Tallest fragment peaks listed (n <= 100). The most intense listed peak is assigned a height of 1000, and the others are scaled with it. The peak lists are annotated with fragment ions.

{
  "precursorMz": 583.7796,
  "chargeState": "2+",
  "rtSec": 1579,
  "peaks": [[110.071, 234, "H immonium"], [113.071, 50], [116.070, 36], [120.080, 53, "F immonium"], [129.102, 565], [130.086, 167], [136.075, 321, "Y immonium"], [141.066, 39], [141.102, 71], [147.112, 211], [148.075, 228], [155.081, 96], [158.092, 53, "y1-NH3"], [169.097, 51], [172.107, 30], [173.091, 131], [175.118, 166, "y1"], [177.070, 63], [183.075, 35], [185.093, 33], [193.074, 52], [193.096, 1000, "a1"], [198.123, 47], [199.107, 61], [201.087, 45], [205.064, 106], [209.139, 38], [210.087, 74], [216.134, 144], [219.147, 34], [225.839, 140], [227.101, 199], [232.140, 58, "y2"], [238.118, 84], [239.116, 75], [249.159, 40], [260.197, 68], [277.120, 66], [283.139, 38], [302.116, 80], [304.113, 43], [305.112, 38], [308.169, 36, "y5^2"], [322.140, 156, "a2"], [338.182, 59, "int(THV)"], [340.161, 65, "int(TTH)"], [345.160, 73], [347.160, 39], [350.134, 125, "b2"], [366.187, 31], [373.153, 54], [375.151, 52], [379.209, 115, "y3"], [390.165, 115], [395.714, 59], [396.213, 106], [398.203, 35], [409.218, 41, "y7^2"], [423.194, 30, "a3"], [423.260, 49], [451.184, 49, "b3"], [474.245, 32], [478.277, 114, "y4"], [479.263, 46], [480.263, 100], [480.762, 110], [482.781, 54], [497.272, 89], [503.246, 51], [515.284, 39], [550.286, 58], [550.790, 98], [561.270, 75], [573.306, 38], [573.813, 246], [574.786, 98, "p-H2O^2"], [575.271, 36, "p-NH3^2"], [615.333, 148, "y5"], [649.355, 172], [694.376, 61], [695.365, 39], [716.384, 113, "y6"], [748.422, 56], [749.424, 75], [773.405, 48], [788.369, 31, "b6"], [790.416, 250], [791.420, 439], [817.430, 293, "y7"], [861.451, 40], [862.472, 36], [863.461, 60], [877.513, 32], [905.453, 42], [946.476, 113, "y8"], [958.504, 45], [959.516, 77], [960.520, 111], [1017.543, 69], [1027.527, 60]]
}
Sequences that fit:
- [Carbamidomethyl]-YETTHVFGR, 85%
Modifications: carbamidomethylation on the N-terminus
Elemental formula: C52H75N15O16
Theoretical neutral mass: 1165.5516 Da
Precursor mass error: -6.0 ppm
Intensity explained: 35%
Protein match: Histone acetyltransferase KAT2A (KAT2A, Q92830)
Taxon: Homo sapiens
Order not shown by the fragments: none

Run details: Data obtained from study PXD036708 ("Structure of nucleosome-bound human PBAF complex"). The biological material was derived from Homo sapiens. Recorded for this sample: strain: Expi293F; material: purified recombinant PBAF complex bound to acetylated nucleosome; treatment: DSS cross-linking with ADP-BeF3. Digestion enzyme: trypsin. Data were collected with HCD fragmentation on Q Exactive.